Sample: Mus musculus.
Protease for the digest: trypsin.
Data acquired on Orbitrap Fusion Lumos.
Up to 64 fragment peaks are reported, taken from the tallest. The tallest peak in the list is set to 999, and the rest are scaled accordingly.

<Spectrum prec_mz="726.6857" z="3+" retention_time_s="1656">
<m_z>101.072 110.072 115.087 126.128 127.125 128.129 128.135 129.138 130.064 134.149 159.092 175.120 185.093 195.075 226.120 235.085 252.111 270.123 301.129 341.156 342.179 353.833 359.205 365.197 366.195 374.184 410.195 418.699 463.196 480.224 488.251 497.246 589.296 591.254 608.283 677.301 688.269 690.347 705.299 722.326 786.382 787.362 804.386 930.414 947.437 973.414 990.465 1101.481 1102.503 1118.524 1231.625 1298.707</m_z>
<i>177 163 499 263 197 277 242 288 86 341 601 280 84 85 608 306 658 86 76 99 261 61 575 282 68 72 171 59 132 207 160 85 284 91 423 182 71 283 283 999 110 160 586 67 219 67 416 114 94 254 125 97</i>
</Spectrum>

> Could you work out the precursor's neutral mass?
M = (m/z − 1.00728) × 3 = 2177.035 Da.

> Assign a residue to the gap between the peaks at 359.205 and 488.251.
The step is 129.046; glutamate (E) has residue mass 129.043 and matches it.

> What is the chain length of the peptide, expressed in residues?
It contains 18 residues.

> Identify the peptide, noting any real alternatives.
NHLDQNPQLQWNTTEPSR
Assignment confidence: 0.99

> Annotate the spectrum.
- Imm-Q, 101.072
- Imm-H, 110.072
- Imm-W, 159.092
- y1, 175.120
- internal PS, 185.093
- internal PQ, 226.120
- b2-NH3, 235.085
- b2, 252.111
- internal WN, 301.129
- y3-NH3, 342.179
- y3, 359.205
- b3, 365.197
- b7++, 410.195
- b4-NH3, 463.196
- b4, 480.224
- y4, 488.251
- y5, 589.296
- b5-NH3, 591.254
- b5, 608.283
- y6, 690.347
- b6-NH3, 705.299
- b6, 722.326
- y7-H2O, 786.382
- y7-NH3, 787.362
- y7, 804.386
- b8-NH3, 930.414
- b8, 947.437
- y8, 990.465
- y9, 1118.524
- y10, 1231.625

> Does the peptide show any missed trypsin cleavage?
None were missed.

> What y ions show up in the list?
y1, y3, y4, y5, y6, y7, y8, y9 and y10.